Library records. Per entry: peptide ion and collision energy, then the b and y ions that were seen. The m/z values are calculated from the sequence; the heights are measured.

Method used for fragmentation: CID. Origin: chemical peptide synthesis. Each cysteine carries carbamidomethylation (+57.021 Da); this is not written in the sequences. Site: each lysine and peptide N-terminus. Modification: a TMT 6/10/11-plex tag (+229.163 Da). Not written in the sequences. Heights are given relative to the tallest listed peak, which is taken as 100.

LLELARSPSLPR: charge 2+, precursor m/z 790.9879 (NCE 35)
272.172 2 y2+
343.254 10 b1+
385.256 3 y3+
456.338 11 b2+
463.305 1 b6++
472.288 1 y4+
498.801 9 y9++
506.821 3 b7++
555.348 2 b8++
563.322 2 y10++
569.341 11 y5+
585.381 21 b3+
598.864 1 b9++
619.864 10 y11++
655.406 8 b10++
656.373 22 y6+
698.465 9 b4+
703.932 12 b11++
769.502 100 b5+
812.474 1 y7+
883.511 6 y8+
925.603 12 b6+
996.595 10 y9+
1012.635 9 b7+
1109.688 5 b8+
1125.637 2 y10+
1196.720 5 b9+
1238.722 1 y11+
1309.804 11 b10+
1406.857 15 b11+

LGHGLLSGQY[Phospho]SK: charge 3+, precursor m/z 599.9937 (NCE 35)
269.171 16 b3++
297.682 48 b4++
343.254 7 b1+
354.224 88 b5++
376.276 72 y1+
400.276 12 b2+
410.766 72 b6++
417.702 22 y4++
446.212 56 y5++
454.282 29 b7++
463.308 66 y2+
482.793 19 b8++
489.728 42 y6++
537.335 49 b3+
546.270 19 y7++
546.822 100 b9++
594.356 89 b4+
631.323 12 y9++
668.337 65 b10++
699.853 9 y10++
706.337 82 y3+
707.440 71 b5+
711.853 7 b11++
728.363 27 y11++
820.524 61 b6+
834.396 5 y4+
891.417 41 y5+
907.556 23 b7+
964.578 13 b8+
978.450 39 y6+
1091.534 4 y7+
1092.636 2 b9+

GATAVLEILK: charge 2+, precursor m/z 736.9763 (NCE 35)
287.192 8 b1+
358.229 14 b2+
376.276 65 y1+
459.276 27 b3+
489.360 60 y2+
530.314 63 b4+
602.444 72 y3+
629.382 100 b5+
731.486 23 y4+
742.466 24 b6+
844.570 83 y5+
871.509 95 b7+
943.639 40 y6+
984.593 66 b8+
1014.676 27 y7+
1097.677 44 b9+
1115.724 32 y8+
1186.761 9 y9+

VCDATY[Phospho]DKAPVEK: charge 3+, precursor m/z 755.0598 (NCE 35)
329.239 7 b1+
376.276 18 y1+
489.269 5 b2+
505.318 10 y2+
565.371 100 y6++
604.387 68 y3+
622.884 6 y7++
675.333 6 b4+
701.440 70 y4+
744.399 3 y8++
746.351 12 b8++
772.477 20 y5+
776.381 2 b5+
781.870 46 b9++
794.923 3 y9++
830.396 89 b10++
879.931 7 b11++
887.955 10 y11++
944.452 15 b12++
967.970 10 y12++
1019.411 6 b6+
1129.734 1 y6+
1134.438 42 b7+

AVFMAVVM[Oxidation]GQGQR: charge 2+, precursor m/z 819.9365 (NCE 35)
301.207 50 b1+
400.276 100 b2+
545.279 50 y5+
547.344 100 b3+
678.385 100 b4+
749.422 100 b5+
791.383 100 y7+
848.490 100 b6+
947.559 100 b7+
961.488 50 y9+
1092.529 50 y10+
1239.597 100 y11+

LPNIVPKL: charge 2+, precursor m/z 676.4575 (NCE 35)
343.254 67 b1+
440.307 1 b2+
489.360 2 y2+
505.334 4 y7++
554.350 8 b3+
586.413 100 y3+
610.910 11 b7++
667.434 9 b4+
685.481 20 y4+
766.502 40 b5+
798.565 5 y5+
912.608 3 y6+
1009.661 97 y7+

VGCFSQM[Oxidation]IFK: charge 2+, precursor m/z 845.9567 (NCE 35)
329.239 45 b1+
376.276 90 y1+
386.260 16 b2+
456.265 3 y5++
523.344 100 y2+
546.291 36 b3+
636.428 52 y3+
681.841 3 y9++
693.359 47 b4+
780.391 38 b5+
783.464 18 y4+
908.450 61 b6+
911.522 16 y5+
998.554 47 y6+
1055.485 34 b7+
1145.623 22 y7+
1168.569 44 b8+
1305.653 6 y8+
1315.638 45 b9+
1362.675 65 y9+

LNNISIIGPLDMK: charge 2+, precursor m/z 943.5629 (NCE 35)
343.254 7 b1+
376.276 11 y1+
457.297 8 b2+
507.316 87 y2+
571.340 33 b3+
622.343 13 y3+
684.424 37 b4+
735.427 2 y4+
771.456 37 b5+
772.439 10 y12++
832.480 33 y5+
884.540 50 b6+
889.501 100 y6+
997.624 68 b7+
1002.586 51 y7+
1054.646 28 b8+
1115.670 13 y8+
1202.702 46 y9+
1264.783 5 b10+
1315.786 8 y10+
1379.810 44 b11+
1429.829 4 y11+
1510.850 4 b12+
1543.872 9 y12+

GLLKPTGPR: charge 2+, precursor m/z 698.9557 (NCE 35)
272.172 5 y2+
287.192 27 b1+
329.193 10 y3+
400.276 45 b2+
430.241 5 y4+
435.812 19 b4++
442.779 10 y6++
484.339 9 b5++
499.321 12 y7++
513.360 38 b3+
527.294 100 y5+
534.863 30 b6++
555.863 21 y8++
563.373 21 b7++
611.900 22 b8++
870.618 95 b4+
884.552 45 y6+
967.670 4 b5+
997.636 50 y7+
1068.718 10 b6+
1110.720 14 y8+
1125.740 13 b7+
1222.792 25 b8+